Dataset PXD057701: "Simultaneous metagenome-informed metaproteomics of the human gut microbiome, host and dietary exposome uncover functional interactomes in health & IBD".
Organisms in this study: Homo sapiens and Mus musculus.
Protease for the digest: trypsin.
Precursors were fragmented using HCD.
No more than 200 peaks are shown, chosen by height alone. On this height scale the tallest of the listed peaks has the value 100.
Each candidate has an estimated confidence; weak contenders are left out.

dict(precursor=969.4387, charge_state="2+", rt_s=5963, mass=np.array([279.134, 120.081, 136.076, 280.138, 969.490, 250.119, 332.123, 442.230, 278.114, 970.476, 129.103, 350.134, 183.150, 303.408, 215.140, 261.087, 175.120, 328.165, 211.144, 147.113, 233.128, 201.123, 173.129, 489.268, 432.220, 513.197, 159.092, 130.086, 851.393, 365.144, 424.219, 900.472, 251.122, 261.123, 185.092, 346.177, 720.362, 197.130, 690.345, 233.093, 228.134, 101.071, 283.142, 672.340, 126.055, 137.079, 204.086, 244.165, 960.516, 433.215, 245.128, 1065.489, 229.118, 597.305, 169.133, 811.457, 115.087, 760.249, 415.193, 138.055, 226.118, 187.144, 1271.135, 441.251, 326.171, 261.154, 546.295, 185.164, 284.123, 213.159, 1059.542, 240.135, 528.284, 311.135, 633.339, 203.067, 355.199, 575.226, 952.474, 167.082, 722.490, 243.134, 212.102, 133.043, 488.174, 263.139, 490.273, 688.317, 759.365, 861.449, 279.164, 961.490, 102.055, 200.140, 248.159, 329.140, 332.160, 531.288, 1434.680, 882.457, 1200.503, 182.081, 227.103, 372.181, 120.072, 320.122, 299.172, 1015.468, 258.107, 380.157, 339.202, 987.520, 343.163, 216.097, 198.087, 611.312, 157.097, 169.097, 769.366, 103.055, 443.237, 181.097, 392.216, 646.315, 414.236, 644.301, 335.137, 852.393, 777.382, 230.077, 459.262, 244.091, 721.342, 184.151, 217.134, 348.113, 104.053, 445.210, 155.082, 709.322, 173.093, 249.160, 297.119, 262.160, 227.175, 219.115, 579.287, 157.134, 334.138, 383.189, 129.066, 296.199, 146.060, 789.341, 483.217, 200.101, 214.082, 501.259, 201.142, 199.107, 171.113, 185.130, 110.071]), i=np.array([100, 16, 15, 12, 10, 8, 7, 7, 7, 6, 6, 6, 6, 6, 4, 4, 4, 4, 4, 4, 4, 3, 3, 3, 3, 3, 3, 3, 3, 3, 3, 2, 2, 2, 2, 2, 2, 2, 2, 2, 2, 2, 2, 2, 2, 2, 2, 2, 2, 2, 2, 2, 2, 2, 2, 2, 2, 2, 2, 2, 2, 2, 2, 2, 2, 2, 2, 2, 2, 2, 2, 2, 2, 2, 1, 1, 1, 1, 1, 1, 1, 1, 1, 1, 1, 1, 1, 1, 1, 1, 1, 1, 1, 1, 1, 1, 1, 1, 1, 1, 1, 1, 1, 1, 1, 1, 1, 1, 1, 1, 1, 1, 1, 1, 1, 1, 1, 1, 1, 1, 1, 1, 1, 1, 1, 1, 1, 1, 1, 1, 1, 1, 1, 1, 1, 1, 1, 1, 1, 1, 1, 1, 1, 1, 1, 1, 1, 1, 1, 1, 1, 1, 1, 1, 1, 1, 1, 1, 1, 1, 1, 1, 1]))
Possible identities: {"DSFYC[+57.0215]SPFTISGSPLPY": "99%"}
Modifications: carbamidomethylation on C5 | Molecular formula: C90H124N18O28S | Share of listed intensity explained: 50%
Matched peaks: y1 = 182.081, y2 = 279.134, y3 = 392.216, y4 = 489.268, y7 = 720.362, b2 = 203.067, b3 = 350.134, b4 = 513.197, b6 = 760.249, y2-H2O = 261.123, b3-H2O = 332.123, b10-H2O = 1200.503, int(SP-CO) = 157.097, int(SP-H2O) = 167.082, int(IS-CO) = 173.129, int(PL-CO) = 183.150, int(SP) = 185.092, int(TI-CO) = 187.144, int(TI-H2O) = 197.130, int(IS) = 201.123, int(PL) = 211.144, int(TI) = 215.140, int(PF-CO) = 217.134, int(PF) = 245.128, int(PFT-H2O) = 328.165, int(SPF) = 332.160, int(PFT) = 346.177, int(GSPL) = 355.199, int(PFTI) = 459.262, int(PFTIS) = 546.295, imm(F) = 120.081, imm(C(cam)) = 133.043, imm(Y) = 136.076, imm(Y) 13C = 137.079, int(PL-CO) 13C = 184.151, y2 13C = 280.138, y4 13C = 490.273